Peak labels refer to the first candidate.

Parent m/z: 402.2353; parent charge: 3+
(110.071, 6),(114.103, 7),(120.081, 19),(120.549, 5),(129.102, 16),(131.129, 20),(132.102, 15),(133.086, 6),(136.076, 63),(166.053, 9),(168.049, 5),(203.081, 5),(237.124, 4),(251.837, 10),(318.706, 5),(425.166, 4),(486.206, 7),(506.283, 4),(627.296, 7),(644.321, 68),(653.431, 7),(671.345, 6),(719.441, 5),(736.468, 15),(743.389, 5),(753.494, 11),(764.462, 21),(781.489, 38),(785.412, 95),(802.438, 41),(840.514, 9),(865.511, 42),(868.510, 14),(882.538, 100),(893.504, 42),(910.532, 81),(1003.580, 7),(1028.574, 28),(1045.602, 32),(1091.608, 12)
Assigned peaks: [(882.538, "a7"), (910.532, "b7"), (136.076, "imm(Y)"), (893.504, "b7-NH3"), (781.489, "b6"), (764.462, "b6-NH3"), (132.102, "y1"), (753.494, "a6"), (653.431, "b5"), (318.706, "b5-NH3++")]
Leading candidate: RRRALQEYL (confident)
Chemical formula: C52H89N19O14; From protein: Sorting nexin-20 (SNX20, Q7Z614); Protein positions: 157-165; Species: Homo sapiens; Measured neutral mass: 1203.684 Da; Stretches of unproven order: R1-L5

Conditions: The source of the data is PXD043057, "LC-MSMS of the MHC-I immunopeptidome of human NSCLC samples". Source organism: Homo sapiens. Proteogenomic study of the MHC class I immunopeptidome of primary non-small cell lung cancer tumors, using sample-specific RNA-seq databases to identify MHC I-associated peptides and classify them as mutated or unmutated tumor antigens. All runs are tumor samples from individual patients, some injected twice, with no treatment or control groups. Sample details: material: lung tumor tissue; clinical group: non-small cell lung carcinoma; extract: MHC class I immunoprecipitation (W6/32), eluted peptides. No protease step here; the peptides were measured undigested. Measurements were performed with orbitrap as the instrument.